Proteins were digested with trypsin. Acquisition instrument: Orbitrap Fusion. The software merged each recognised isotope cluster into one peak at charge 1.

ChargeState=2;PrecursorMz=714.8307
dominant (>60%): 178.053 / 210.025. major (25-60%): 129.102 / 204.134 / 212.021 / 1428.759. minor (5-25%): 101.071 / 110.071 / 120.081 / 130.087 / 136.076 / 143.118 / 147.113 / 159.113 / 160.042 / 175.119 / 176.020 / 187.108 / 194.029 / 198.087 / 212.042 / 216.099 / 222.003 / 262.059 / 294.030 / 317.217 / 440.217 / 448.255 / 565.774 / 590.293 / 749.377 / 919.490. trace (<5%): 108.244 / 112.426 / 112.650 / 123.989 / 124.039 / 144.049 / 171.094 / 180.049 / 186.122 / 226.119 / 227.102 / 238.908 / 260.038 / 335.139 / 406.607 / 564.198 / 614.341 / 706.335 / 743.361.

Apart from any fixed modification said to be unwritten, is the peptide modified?
Yes. Modification list: oxidation on M4 and oxidation on M5.

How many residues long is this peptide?
Residues: 14.

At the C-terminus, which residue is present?
Residue: lysine (K).

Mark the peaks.
147.113: y1 +K; 204.134: y2 +G; 317.217: y3 +L; 448.255: y4 +M; 749.377: y7 +TAE; 919.490: y9 +GL; 216.099: b3 +ASG; 129.102: y1-18; 130.087: y1-17; 186.122: y2-18; 187.108: y2-17; 198.087: b3-18

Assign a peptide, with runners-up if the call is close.
ASGM[Oxidation]M[Oxidation]GLTAEMLGK (99%)

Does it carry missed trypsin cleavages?
Missed sites: 0.

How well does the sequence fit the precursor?
theoretical_mz=714.8302; error=+0.7 ppm.

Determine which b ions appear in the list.
b3.